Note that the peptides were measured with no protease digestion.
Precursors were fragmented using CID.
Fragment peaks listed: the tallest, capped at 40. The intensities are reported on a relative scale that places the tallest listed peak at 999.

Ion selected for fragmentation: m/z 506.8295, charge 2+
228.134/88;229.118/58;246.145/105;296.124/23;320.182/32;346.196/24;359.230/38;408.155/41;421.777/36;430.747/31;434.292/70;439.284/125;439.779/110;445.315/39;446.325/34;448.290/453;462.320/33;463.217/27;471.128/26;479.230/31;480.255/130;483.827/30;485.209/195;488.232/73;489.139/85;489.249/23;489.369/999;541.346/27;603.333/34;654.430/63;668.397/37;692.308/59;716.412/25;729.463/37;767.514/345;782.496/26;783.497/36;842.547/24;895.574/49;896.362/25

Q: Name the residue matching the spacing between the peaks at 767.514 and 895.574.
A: Subtraction gives 128.060, which matches the residue mass of glutamine (Q) (128.059).

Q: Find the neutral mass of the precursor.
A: The value is 1011.644 Da, the product of (m/z − 1.00728) and 2.

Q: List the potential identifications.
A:
1. GLLTRLLQV 99%

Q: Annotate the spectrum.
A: 246.145 y2; 359.230 y3; 729.463 y6; 842.547 y7; 421.777 y7^2; 541.346 b5; 654.430 b6; 767.514 b7; 895.574 b8; 448.290 b8^2; 228.134 y2-18; 229.118 y2-17; 439.284 b8-18^2; 439.779 b8-17^2

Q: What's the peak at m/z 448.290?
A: Assignment for m/z 448.290: b8^2, i.e. the first 8 residues (GLLTRLLQ), charge 2+.

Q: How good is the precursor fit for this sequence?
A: Since the calculated m/z is 506.8293, the error works out to +0.4 ppm.

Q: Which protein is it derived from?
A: Short transient receptor potential channel 4-associated protein (TRPC4AP, Q8TEL6), residues 513 to 521.